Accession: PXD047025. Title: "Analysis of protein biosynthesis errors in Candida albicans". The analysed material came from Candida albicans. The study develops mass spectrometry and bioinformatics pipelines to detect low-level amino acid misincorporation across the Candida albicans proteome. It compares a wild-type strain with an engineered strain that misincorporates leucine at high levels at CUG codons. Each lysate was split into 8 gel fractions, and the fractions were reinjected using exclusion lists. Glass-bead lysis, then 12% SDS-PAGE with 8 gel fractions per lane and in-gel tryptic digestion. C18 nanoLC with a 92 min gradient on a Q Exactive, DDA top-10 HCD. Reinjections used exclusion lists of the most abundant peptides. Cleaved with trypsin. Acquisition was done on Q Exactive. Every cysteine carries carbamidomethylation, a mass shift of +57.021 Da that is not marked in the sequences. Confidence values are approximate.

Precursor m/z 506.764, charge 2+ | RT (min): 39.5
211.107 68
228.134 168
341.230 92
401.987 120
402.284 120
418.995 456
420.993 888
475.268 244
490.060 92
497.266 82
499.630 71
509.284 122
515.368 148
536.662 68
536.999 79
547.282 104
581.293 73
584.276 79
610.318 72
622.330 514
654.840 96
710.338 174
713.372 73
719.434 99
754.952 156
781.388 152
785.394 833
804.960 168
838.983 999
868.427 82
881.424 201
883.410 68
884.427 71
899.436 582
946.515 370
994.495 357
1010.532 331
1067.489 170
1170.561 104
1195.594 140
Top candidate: INYFNVSR (very high)
Modifications: none
Monoisotopic mass: 1011.5138 Da
Cleavages seen: 3 of 7
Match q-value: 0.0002
From protein: Large ribosomal subunit protein mL46 (CAALFM_C500820WA, Q59X93)
Residues: 213-220
Protein's organism: Candida albicans
Precursor neutral mass: 1011.513 Da
Residues the ladder does not order: F4-R8
Peak annotations:
785.39 y6
899.44 y7
622.33 y5
881.42 y7-H2O
228.13 b2
211.11 b2-NH3